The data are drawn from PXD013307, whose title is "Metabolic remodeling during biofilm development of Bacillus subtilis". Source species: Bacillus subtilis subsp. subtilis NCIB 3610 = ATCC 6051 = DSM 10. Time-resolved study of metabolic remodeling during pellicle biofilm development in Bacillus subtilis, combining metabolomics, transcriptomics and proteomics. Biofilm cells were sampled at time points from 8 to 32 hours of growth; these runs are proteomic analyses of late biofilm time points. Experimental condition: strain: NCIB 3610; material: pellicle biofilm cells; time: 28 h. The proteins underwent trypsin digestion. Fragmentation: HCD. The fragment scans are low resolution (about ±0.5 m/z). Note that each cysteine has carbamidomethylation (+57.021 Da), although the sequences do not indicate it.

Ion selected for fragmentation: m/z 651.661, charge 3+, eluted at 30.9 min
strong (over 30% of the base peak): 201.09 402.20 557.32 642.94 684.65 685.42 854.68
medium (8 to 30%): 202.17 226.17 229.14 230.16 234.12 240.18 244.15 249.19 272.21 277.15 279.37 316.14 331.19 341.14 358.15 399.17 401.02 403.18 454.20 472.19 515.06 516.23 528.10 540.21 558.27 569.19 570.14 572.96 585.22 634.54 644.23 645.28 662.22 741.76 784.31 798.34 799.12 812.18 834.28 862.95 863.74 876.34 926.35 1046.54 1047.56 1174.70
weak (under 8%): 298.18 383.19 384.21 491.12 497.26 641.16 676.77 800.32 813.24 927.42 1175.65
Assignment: DIENLPQDIDKDPERR (confident)
Calculated mass: 1951.9599 Da; Matched intensity: 38%; Backbone bonds with an ion: 8 of 15; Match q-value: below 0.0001; Source protein: AB hydrolase superfamily protein YclE (yclE, P94407); Location: 151-166
Peak assignments: [(201.09, "a2"), (557.32, "y4"), (684.65, "y11 2+"), (515.06, "y8 2+"), (229.14, "b2"), (279.37, "y4 2+"), (741.76, "y12 2+"), (558.27, "y4 M+1"), (862.95, "y14 2+"), (358.15, "b3"), (472.19, "b4"), (331.19, "y2"), (540.21, "y4-NH3"), (798.34, "y13 2+"), (812.18, "b14 2+"), (454.20, "b4-H2O or b8-H2O 2+"), (585.22, "b5"), (641.16, "b11 2+")]